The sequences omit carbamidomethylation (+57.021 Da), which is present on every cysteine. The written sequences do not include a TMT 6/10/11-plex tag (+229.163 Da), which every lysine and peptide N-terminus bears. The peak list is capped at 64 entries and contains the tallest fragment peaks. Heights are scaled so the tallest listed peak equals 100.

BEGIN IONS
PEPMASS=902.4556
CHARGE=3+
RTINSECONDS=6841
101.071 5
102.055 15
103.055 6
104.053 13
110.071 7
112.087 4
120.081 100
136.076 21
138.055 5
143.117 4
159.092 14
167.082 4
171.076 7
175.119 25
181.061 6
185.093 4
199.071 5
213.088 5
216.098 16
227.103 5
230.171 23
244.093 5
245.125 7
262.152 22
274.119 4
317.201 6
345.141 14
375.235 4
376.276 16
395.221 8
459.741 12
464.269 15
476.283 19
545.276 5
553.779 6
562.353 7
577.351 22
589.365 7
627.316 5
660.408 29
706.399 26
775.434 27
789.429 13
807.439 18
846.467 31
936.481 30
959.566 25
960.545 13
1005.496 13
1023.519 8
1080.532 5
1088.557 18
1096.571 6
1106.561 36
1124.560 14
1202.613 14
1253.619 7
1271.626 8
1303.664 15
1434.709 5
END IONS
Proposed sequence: SFLETESTFMTNELADALTISR (very high, 99%)
Mods: only the fixed ones
Molecular formula: C115[13C]4H190N27[15N]O41S
Calculated mass: 2704.3469 Da
Bonds covered: 19 of 21
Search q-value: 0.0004
Species: Felis catus
Precursor neutral mass: 2704.345 Da
Order taken from the database: T11-E13
Fragment annotation: 102.055 = imm. E, 104.053 = imm. M, 112.087 = imm. R-NH3, 120.081 = imm. F, 175.119 = y1+, 216.098 = internal-TN, 230.171 = intact tag, 244.093 = internal-NE, 245.125 = y2-NH3+, 262.152 = y2+, 317.201 = b1+, 345.141 = internal-TNE, 375.235 = y3+, 464.269 = b2+, 476.283 = y4+, 577.351 = b3+, 589.365 = y5+, 660.408 = y6+, 706.399 = b4+, 775.434 = y7+, 789.429 = b5-H2O+, 807.439 = b5+, 846.467 = y8+, 936.481 = b6+, 959.566 = y9+, 1005.496 = b7-H2O+, 1023.519 = b7+, 1096.571 = a8+, 1106.561 = b8-H2O+, 1124.560 = b8+, 1253.619 = b9-H2O+, 1271.626 = b9+, 1303.664 = y12+, 1434.709 = y13+

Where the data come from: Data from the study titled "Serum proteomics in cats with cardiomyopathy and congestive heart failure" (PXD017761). Organism(s): Felis catus. Conditions of this sample: material: serum. Peptides were generated by digestion with trypsin. MS/MS acquired on Q Exactive.